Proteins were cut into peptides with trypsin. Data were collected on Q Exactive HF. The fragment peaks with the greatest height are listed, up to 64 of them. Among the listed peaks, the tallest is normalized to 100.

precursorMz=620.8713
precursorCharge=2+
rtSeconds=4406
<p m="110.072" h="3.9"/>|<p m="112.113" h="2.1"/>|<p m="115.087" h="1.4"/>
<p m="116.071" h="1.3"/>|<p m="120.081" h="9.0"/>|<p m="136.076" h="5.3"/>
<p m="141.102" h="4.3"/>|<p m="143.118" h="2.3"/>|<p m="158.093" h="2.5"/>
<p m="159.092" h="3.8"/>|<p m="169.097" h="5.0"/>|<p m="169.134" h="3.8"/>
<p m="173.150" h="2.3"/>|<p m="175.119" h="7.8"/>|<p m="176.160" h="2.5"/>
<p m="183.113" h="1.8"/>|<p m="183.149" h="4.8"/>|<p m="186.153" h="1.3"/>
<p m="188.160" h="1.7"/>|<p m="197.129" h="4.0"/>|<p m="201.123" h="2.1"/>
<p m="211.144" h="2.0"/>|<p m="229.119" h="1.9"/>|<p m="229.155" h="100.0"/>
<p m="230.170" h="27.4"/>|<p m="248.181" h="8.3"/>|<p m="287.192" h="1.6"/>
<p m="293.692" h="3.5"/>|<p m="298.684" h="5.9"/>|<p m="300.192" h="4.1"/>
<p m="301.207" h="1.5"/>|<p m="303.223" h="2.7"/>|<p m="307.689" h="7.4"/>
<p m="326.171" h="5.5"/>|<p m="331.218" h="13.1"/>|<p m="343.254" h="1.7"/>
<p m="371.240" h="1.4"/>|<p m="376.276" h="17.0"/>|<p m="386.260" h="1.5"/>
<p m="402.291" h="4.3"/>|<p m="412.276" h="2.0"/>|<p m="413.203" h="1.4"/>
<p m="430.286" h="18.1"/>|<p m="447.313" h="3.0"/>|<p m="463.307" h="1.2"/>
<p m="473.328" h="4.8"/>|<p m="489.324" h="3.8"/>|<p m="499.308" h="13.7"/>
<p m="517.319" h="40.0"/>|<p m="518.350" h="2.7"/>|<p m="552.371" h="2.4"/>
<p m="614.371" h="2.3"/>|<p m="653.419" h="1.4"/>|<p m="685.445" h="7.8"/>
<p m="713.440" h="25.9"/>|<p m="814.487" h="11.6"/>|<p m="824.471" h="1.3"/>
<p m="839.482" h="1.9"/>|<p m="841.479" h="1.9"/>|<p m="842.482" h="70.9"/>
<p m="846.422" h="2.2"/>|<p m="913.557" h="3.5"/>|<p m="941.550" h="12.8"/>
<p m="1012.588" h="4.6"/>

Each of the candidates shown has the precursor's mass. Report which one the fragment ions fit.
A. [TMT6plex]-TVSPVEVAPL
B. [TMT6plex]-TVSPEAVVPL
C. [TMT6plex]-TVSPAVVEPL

[TMT6plex]-TVSPVEVAPL, labeled A.

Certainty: almost certain, 99%
Marked peaks:
141.10  AP-CO internal
169.10  AP internal
169.13  PV-CO internal
197.13  PV internal
201.12  VE-CO internal
211.14  y2-H2O
229.12  VE internal
229.16  y2
230.17  whole tag
300.19  y3
303.22  a1
326.17  PVE internal
331.22  b1
402.29  a2
412.28  b2-H2O
413.20  SPVE internal
430.29  b2
489.32  a3
499.31  b3-H2O
517.32  b3
614.37  b4
685.45  a5
713.44  b5
814.49  a6
824.47  b6-H2O
842.48  b6
913.56  a7
941.55  b7
1012.59  b8